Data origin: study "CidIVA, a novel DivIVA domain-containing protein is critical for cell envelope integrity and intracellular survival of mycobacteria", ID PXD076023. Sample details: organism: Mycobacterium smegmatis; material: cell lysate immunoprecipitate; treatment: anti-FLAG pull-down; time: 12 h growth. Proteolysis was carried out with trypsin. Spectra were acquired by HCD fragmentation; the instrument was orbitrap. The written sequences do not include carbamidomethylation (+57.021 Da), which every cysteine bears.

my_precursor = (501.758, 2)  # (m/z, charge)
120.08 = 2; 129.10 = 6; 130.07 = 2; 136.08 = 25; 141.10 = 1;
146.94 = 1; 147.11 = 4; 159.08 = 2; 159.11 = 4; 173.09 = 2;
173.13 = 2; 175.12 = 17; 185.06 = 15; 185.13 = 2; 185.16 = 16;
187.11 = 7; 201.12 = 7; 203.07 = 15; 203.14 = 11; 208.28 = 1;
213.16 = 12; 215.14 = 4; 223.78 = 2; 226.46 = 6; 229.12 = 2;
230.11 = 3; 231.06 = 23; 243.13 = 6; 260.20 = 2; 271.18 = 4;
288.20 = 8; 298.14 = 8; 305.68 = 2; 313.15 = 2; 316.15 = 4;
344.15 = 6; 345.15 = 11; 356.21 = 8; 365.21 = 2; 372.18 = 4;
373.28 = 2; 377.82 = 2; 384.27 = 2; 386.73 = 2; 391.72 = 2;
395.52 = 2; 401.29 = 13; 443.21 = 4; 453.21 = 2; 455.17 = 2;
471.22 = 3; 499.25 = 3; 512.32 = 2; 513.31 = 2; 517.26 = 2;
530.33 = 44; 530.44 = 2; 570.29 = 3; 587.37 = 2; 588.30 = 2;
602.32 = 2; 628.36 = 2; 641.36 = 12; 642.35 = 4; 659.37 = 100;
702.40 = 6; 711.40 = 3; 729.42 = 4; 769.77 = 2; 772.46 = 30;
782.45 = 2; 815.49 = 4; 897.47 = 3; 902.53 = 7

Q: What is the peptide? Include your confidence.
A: DDIEELLR - 99%

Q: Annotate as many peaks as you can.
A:
659.37	y5
530.33	y4
772.46	y6
231.06	b2
175.12	y1
203.07	a2
401.29	y3
641.36	y5-H2O
288.20	y2
201.12	int(DI-CO)
243.13	int(IE)
344.15	b3
271.18	y2-NH3
215.14	int(IE-CO)
372.18	int(IEE)
316.15	a3
642.35	y5-NH3
386.73	y6++
513.31	y4-NH3
229.12	int(DI)
512.32	y4-H2O
384.27	y3-NH3